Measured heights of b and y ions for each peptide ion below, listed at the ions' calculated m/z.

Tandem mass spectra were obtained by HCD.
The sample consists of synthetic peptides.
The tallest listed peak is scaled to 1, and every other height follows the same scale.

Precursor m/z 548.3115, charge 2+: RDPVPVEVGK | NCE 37
793.420; 1.00 = b7
204.134; 0.93 = y2
468.257; 0.73 = b4
272.135; 0.44 = b2
303.203; 0.39 = y3
664.378; 0.35 = b6
283.158; 0.34 = b5 2+
147.113; 0.29 = y1
628.366; 0.15 = y6
432.245; 0.09 = y4
892.489; 0.09 = b8
949.510; 0.09 = b9
824.488; 0.04 = y8
332.692; 0.03 = b6 2+
397.214; 0.03 = b7 2+
369.188; 0.02 = b3
531.314; 0.02 = y5
565.309; 0.02 = b5

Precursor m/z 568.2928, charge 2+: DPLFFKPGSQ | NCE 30
810.414; 1.00 = y7
326.171; 0.83 = b3
213.087; 0.71 = b2
663.346; 0.66 = y6
923.499; 0.44 = y8
510.779; 0.27 = y9 2+
473.239; 0.22 = b4
516.278; 0.01 = y5
1020.551; 0.01 = y9

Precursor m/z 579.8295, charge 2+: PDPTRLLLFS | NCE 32
946.572; 1.00 = y8
906.541; 0.41 = b8
213.087; 0.31 = b2
793.457; 0.26 = b7
253.118; 0.22 = y2
1061.599; 0.19 = y9
397.232; 0.16 = b7 2+
453.774; 0.12 = b8 2+
340.690; 0.07 = b6 2+
106.050; 0.06 = y1
680.373; 0.06 = b6
473.790; 0.05 = y8 2+
567.289; 0.04 = b5
849.519; 0.04 = y7
1053.609; 0.03 = b9

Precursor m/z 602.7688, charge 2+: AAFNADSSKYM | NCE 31
801.345; 1.00 = y7
915.388; 0.99 = y8
730.308; 0.90 = y6
150.058; 0.85 = y1
615.281; 0.70 = y5
313.122; 0.69 = y2
143.081; 0.60 = b2
528.249; 0.34 = y4
441.217; 0.33 = y3
1062.456; 0.33 = y9
290.150; 0.32 = b3
404.193; 0.28 = b4
475.230; 0.23 = b5
458.197; 0.22 = y8 2+
531.732; 0.21 = y9 2+
1055.479; 0.20 = b10
892.416; 0.13 = b9
1133.493; 0.08 = y10
590.257; 0.07 = b6
764.321; 0.07 = b8
677.289; 0.05 = b7

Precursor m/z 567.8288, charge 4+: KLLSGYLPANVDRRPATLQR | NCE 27
676.376; 1.00 = y18 3+
714.404; 0.58 = b13 2+
714.071; 0.55 = y19 3+
638.682; 0.48 = y17 3+
333.205; 0.16 = y8 3+
609.671; 0.16 = y16 3+
499.304; 0.10 = y8 2+
242.186; 0.06 = b2
355.270; 0.03 = b3
747.418; 0.03 = y13 2+

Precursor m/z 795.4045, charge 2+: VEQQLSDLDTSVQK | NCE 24
992.490; 1.00 = y9
1105.573; 0.44 = y10
681.349; 0.36 = y12 2+
598.320; 0.30 = b5
905.457; 0.26 = y8
485.235; 0.22 = b4
1233.632; 0.22 = y11
677.346; 0.20 = y6
357.177; 0.18 = b3
790.430; 0.15 = y7
229.118; 0.13 = b2
562.320; 0.12 = y5
275.171; 0.11 = y2
461.272; 0.09 = y4
147.113; 0.06 = y1
800.378; 0.06 = b7
685.352; 0.05 = b6
913.463; 0.05 = b8
1361.691; 0.05 = y12
553.290; 0.04 = y10 2+
745.870; 0.04 = y13 2+
374.240; 0.03 = y3
1028.490; 0.03 = b9
617.320; 0.02 = y11 2+
1129.537; 0.02 = b10
1443.696; 0.01 = b13

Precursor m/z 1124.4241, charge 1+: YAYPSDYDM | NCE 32
727.260; 1.00 = y6
235.108; 0.44 = b2
265.085; 0.23 = y2
890.324; 0.22 = y7
398.171; 0.10 = b3
428.149; 0.09 = y3
697.283; 0.05 = b6
150.058; 0.04 = y1
495.224; 0.03 = b4
630.208; 0.03 = y5
582.256; 0.02 = b5

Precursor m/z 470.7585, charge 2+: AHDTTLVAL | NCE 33
639.310; 1.00 = b6
132.102; 0.84 = y1
203.139; 0.77 = y2
738.378; 0.38 = b7
526.226; 0.36 = b5
209.103; 0.24 = b2
324.130; 0.18 = b3
425.178; 0.10 = b4
809.415; 0.07 = b8
302.207; 0.01 = y3
320.158; 0.01 = b6 2+

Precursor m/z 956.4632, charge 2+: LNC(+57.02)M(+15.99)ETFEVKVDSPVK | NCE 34
430.266; 1.00 = y4
772.456; 0.70 = y7
343.234; 0.65 = y3
644.361; 0.64 = y6
1147.636; 0.62 = y10
871.525; 0.59 = y8
1248.683; 0.57 = y11
147.113; 0.55 = y1
388.165; 0.47 = b3
1377.726; 0.45 = y12
228.134; 0.43 = b2
545.293; 0.42 = y5
1000.567; 0.39 = y9
535.200; 0.14 = b4

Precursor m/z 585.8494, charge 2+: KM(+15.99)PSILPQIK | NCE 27
895.561; 1.00 = y8
276.138; 0.42 = b2
521.802; 0.31 = y9 2+
485.308; 0.25 = y4
448.284; 0.09 = y8 2+
686.391; 0.09 = b6
1042.597; 0.08 = y9
512.797; 0.07 = b9 2+
598.392; 0.07 = y5
911.502; 0.07 = b8
147.113; 0.06 = y1
260.197; 0.06 = y2
1024.586; 0.05 = b9
798.508; 0.04 = y7
456.255; 0.03 = b8 2+
711.476; 0.03 = y6
573.307; 0.02 = b5

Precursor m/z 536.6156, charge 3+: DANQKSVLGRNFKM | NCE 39
150.058; 1.00 = y1
752.387; 0.58 = y6
187.071; 0.52 = b2
865.471; 0.47 = y7
1051.572; 0.41 = y9
590.337; 0.35 = y10 2+
301.114; 0.29 = b3
644.300; 0.26 = b6
278.153; 0.20 = y2
964.540; 0.20 = y8
429.173; 0.17 = b4
526.289; 0.14 = y9 2+
592.313; 0.11 = b11 2+
711.388; 0.11 = y12 2+
433.239; 0.09 = y7 2+
743.368; 0.09 = b7
535.291; 0.08 = b10 2+
665.847; 0.08 = b12 2+
729.894; 0.08 = b13 2+
557.268; 0.06 = b5
695.366; 0.06 = y5
1179.667; 0.06 = y10
539.265; 0.05 = y4
1183.618; 0.05 = b11
376.697; 0.03 = y6 2+